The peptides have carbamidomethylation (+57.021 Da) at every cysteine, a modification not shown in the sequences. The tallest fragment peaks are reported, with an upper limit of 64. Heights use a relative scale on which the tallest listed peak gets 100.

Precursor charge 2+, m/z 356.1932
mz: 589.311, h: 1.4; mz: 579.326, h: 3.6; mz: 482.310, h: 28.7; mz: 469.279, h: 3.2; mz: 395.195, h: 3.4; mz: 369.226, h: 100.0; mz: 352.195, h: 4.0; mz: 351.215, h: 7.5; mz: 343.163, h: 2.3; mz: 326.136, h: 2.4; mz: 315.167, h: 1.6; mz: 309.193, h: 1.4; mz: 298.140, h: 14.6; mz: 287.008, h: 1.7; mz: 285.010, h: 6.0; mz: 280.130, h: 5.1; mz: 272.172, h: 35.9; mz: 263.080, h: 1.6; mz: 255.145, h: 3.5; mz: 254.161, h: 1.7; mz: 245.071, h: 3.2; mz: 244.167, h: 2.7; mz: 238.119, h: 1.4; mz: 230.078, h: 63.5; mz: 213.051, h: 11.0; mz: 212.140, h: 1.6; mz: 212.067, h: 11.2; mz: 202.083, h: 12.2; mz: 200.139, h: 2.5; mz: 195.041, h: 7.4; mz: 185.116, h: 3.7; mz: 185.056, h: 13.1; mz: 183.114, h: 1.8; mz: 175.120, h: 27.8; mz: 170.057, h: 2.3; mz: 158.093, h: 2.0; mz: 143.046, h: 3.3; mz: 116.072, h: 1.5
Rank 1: DNLPPR, fairly high, 95%
PTMs: none
Formula: C30H50N10O10
Theoretical neutral mass: 710.3711 Da
Backbone bonds with an ion: 4 of 5
Source protein: Serine/threonine-protein kinase PAK 4 (PAK4, O96013)
Taxon: Homo sapiens
Order not fixed by the main ion series: D1-N2
Peak annotations: 158.093 (y1-NH3); 175.120 (y1); 202.083 (a2); 212.067 (b2-H2O); 213.051 (b2-NH3); 230.078 (b2); 254.161 (y2-H2O); 255.145 (y2-NH3); 272.172 (y2); 315.167 (a3); 326.136 (b3-NH3); 343.163 (b3); 351.215 (y3-H2O); 352.195 (y3-NH3); 369.226 (y3); 482.310 (y4); 579.326 (y5-NH3)

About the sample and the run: Source organism: Homo sapiens. Proteins were digested with trypsin. Fragmentation method: HCD.